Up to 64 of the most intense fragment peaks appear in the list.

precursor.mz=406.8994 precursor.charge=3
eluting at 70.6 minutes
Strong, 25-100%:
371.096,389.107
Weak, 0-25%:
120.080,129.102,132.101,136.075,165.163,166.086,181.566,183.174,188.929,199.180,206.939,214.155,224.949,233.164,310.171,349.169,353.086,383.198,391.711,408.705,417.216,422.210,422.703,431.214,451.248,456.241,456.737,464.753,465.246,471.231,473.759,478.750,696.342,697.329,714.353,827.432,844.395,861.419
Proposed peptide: QGREKDFIIL
Certainty: 0.90
Mods: none
Precursor mass error: -0.4 ppm
Share of listed intensity explained: 13%
Organism: Homo sapiens
Precursor neutral mass: 1217.676 Da
Residues the ladder does not order: Q1-E4, K5-D6
Fragment ions:
| m/z | ion |
|---|---|
| 120.08 | imm. F |
| 132.10 | y1 |
| 714.35 | b6 |
| 697.33 | b6-NH3 |
| 422.70 | b7-NH3^2+ |
| 478.75 | b8-H2O^2+ |
| 861.42 | b7 |
| 422.21 | b7-H2O^2+ |
| 844.40 | b7-NH3 |
| 349.17 | b6-NH3^2+ |
| 431.21 | b7^2+ |
| 471.23 | b4 |
| 696.34 | b6-H2O |

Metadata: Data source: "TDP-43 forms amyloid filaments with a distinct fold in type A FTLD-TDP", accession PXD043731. Species of origin: Homo sapiens. Protein digestion was performed with chymotrypsin. Note that the data were acquired on Orbitrap Eclipse with HCD fragmentation.